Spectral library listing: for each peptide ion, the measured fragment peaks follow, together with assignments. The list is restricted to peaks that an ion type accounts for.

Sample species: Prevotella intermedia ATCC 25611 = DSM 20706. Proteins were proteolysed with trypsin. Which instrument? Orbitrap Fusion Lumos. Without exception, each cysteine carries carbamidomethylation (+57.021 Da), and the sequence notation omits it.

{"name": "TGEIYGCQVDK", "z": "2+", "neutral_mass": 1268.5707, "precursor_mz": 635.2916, "mz": [102.055, 129.102, 130.086, 131.081, 136.075, 141.066, 147.113, 159.076, 187.071, 215.139, 218.059, 243.134, 249.160, 260.124, 262.140, 270.108, 277.155, 288.119, 289.096, 300.155, 343.161, 346.118, 361.208, 373.208, 381.122, 383.193, 401.203, 435.195, 445.186, 471.257, 472.241, 489.267, 503.192, 509.181, 536.271, 546.256, 564.266, 626.287, 649.297, 689.293, 706.318, 852.357, 869.382, 982.465, 1093.497, 1111.508, 1168.528], "intensity": [8, 3, 2, 7, 7, 1, 4, 36, 8, 7, 2, 6, 3, 7, 9, 6, 2, 88, 3, 5, 2, 6, 7, 9, 3, 2, 11, 4, 4, 1, 3, 6, 1, 6, 2, 1, 1, 2, 8, 2, 64, 2, 100, 29, 1, 5, 5], "annotation": ["immonium E", "y1-H2O", "y1-NH3", "a2", "immonium Y", "b2-H2O", "y1", "b2", "int GE", "int EI-CO", "int GC", "int EI", "int IY-CO", "a3", "y2", "b3-H2O", "int IY", "b3", "int CQ", "int GEI", "int QVD", "int GCQ", "y3", "a4", "int YGC", "b4-H2O", "b4", "y7 2+", "int GCQV", "y4-H2O", "y4-NH3", "y4", "int CQVD", "int YGCQ", "a5", "b5-H2O", "b5", "prec-H2O 2+", "y5", "y6-NH3", "y6", "y7-NH3", "y7", "y8", "y9-H2O", "y9", "y10"]}
Estimated probability: 0.99

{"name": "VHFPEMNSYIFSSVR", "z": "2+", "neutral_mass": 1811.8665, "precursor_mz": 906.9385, "mz": [110.071, 120.080, 136.076, 175.118, 187.107, 209.139, 237.134, 285.134, 366.192, 374.171, 384.203, 666.813, 715.343, 722.281, 788.878, 857.407, 871.471, 958.504, 1072.539, 1203.583, 1332.621, 1412.659, 1429.677, 1576.744], "intensity": [6, 4, 3, 4, 3, 7, 71, 9, 4, 3, 47, 3, 4, 3, 10, 4, 4, 5, 11, 12, 9, 4, 100, 38], "annotation": ["immonium H", "immonium F", "immonium Y", "y1", "int SV", "a2", "b2", "int HF", "b3-H2O", "int FPE", "b3", "y11 2+", "y12 2+", "int PEMNSY", "y13 2+", "y14 2+", "y7", "y8", "y9", "y10", "y11", "y12-NH3", "y12", "y13"]}
Estimated probability: 0.99

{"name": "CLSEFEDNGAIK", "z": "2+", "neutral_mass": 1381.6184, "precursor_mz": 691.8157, "mz": [120.080, 129.102, 130.086, 133.042, 147.112, 246.126, 361.154, 502.296, 617.327, 746.365, 893.433, 1109.506], "intensity": [17, 40, 12, 12, 22, 100, 11, 18, 10, 18, 26, 62], "annotation": ["immonium F", "y1-H2O", "y1-NH3", "a1", "y1", "a2", "b3", "y5", "y6", "y7", "y8", "y10"]}
Estimated probability: 0.99